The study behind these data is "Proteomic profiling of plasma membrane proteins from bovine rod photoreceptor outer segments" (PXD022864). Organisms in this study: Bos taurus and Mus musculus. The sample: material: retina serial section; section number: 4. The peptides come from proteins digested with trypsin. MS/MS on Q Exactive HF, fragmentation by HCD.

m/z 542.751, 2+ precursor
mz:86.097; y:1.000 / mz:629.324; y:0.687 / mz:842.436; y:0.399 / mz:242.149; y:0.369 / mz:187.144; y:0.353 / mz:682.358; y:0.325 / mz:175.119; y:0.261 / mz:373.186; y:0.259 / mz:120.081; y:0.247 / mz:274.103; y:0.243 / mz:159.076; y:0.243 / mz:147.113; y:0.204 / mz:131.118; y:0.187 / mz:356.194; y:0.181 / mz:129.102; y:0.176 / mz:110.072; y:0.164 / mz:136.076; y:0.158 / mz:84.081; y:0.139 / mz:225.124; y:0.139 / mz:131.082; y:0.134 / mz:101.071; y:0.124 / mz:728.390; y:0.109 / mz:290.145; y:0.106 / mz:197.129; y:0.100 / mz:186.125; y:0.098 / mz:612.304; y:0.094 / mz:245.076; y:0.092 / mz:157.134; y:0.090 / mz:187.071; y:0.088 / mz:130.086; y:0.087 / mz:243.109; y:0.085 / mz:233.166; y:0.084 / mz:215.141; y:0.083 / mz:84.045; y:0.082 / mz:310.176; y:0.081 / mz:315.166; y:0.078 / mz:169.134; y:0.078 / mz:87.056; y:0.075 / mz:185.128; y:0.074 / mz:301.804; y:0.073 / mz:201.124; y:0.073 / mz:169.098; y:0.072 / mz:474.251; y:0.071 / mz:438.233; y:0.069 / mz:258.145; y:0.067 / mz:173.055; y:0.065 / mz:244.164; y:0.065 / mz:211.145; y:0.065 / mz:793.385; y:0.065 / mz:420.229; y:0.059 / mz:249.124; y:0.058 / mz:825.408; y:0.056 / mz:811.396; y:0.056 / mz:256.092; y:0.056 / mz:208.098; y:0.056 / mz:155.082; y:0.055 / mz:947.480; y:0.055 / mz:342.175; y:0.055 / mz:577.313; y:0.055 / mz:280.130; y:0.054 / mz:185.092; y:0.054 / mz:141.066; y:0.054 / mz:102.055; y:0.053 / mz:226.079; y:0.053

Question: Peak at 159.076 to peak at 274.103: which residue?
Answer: With a residue mass of 115.027, aspartate (D) matches the gap of 115.027.

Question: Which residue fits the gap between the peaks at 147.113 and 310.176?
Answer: They sit 163.063 apart, and that matches tyrosine (Y) (residue mass 163.063).

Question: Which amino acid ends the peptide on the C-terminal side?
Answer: Lysine (K)

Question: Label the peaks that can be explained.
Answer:
y1: 147.113
y2: 310.176
y3: 438.233
y5: 682.358
y6: 811.396
b2: 159.076
b3: 274.103
y1-H2O: 129.102
y1-NH3: 130.086
y6-H2O: 793.385
b2-H2O: 141.066
b3-H2O: 256.092
a2: 131.082
int(PFQ): 373.186
Imm-E-H2O: 84.045
Imm-K-NH3: 84.081
Imm-Q: 101.071
Imm-E: 102.055
Imm-F: 120.081
Imm-Y: 136.076

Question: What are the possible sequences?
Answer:
#1 TGDEPFQYK | 99%